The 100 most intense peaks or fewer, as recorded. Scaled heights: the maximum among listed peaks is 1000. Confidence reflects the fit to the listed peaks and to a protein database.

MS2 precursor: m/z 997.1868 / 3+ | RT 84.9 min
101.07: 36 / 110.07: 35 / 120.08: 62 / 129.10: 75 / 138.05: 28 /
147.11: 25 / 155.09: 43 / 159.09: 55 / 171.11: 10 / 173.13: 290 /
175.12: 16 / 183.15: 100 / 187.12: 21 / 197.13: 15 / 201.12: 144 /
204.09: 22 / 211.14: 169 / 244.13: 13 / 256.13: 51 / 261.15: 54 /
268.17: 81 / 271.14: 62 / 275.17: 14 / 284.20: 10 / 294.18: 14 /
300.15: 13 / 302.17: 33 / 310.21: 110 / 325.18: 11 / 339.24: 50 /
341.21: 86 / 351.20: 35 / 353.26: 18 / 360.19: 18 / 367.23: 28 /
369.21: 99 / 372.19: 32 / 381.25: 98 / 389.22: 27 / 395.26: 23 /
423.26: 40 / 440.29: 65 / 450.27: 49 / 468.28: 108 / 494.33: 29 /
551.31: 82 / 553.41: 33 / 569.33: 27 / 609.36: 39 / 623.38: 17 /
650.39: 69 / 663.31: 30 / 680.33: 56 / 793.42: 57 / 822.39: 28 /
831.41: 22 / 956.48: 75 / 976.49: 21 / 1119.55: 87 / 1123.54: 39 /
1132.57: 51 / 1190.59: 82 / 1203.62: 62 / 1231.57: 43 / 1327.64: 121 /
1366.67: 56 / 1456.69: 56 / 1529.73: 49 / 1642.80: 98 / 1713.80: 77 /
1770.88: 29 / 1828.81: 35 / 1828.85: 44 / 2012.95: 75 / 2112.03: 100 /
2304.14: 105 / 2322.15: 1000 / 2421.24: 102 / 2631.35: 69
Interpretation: TVTGPLVPLVAIDAWEHAYYLQYQNK (very high, 99%)
Modifications: none
Elemental formula: C141H209N33O39
Theoretical neutral mass: 2988.5385 Da
Precursor mass error: +0.0 ppm
Intensity explained: 69%
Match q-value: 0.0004
Neutral mass: 2988.539 Da
Specificity: one end was not made by the enzyme
Residues whose order the peaks leave open: T1-V2, P5-L6, P8-L9, A11-I12, Q22-Y23, Q24-N25
Assigned peaks: 2322.15 y19+, 173.13 a2+, 211.14 int. PL, 201.12 b2+, 1327.64 y10+, 2304.14 y19-H2O+, 2421.24 y20+, 2112.03 y17+, 369.21 int. TGPL, 1642.80 y12+, 381.25 int. PLVA, 1119.55 y8+, 1190.59 y9+, 551.31 b6-H2O+, 268.17 int. GPL, 1713.80 y13+, 2012.95 y16+, 956.48 y7+, 650.39 b7-H2O+, 2631.35 y22+, 793.42 y6+, 1456.69 y11+, 680.33 y5+, 256.13 int. TGP, 609.36 int. PLVAID, 101.07 imm(Q), 110.07 imm(H), 1828.81 y14+, 302.17 b3+, 372.19 y3-NH3+, 663.31 y5-NH3+, 494.33 int. PLVAI, 367.23 int. GPLV, 389.22 y3+, 569.33 b6+, 147.11 y1+, 197.13 int. VP, 244.13 y2-NH3+, 300.15 int. AID, 284.20 int. LVA, 171.11 int. VA

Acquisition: The peptides come from proteins digested with trypsin.